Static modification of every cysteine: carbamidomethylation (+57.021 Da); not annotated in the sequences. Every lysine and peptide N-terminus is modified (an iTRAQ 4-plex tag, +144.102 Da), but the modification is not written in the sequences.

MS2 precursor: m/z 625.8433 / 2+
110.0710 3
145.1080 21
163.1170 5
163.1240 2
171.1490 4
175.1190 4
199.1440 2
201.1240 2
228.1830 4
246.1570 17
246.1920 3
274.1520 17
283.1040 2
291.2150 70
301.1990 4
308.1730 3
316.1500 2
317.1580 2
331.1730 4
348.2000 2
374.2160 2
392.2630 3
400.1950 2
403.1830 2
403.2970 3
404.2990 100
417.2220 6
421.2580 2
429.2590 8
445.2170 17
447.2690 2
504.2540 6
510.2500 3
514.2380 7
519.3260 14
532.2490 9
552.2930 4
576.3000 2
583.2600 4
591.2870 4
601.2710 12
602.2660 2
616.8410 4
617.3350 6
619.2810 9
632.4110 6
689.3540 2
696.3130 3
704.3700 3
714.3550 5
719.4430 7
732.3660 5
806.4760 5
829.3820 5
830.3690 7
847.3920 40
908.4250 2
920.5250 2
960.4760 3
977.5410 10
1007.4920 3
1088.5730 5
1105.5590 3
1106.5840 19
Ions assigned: 145.11 whole tag; 201.12 SL internal; 246.16 a1+; 274.15 b1+; 291.22 y1+; 316.15 SLD internal; 331.17 b2+; 403.18 SSLD internal; 404.30 y2+; 417.22 a3+; 445.22 b3+; 504.25 a4+; 514.24 b4-H2O+; 519.33 y3+; 532.25 b4+; 591.29 a5+; 601.27 b5-H2O+; 616.84 precursor-H2O++; 617.34 precursor-NH3++; 619.28 b5+; 632.41 y4+; 704.37 a6+; 714.36 b6-H2O+; 719.44 y5+; 732.37 b6+; 806.48 y6+; 829.38 b7-H2O+; 830.37 b7-NH3+; 847.39 b7+; 920.53 y7+; 960.48 b8+; 977.54 y8+
Leading candidate: EGNSSLDIK
Estimated probability: 99%
PTMs: only the fixed ones; Monoisotopic mass: 1249.6758 Da; Intensity explained: 79%; Bonds covered: 8 of 8; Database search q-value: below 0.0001; Taxon: Mus musculus

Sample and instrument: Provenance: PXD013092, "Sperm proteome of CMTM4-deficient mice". The sample comes from Mus musculus. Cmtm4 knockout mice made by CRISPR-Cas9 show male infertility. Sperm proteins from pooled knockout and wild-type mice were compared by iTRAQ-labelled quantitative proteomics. Conditions of this sample: material: sperm; itraq mix: Cmtm4 knockout and wild type. Proteolytic enzyme: trypsin. The spectra were recorded on Q Exactive.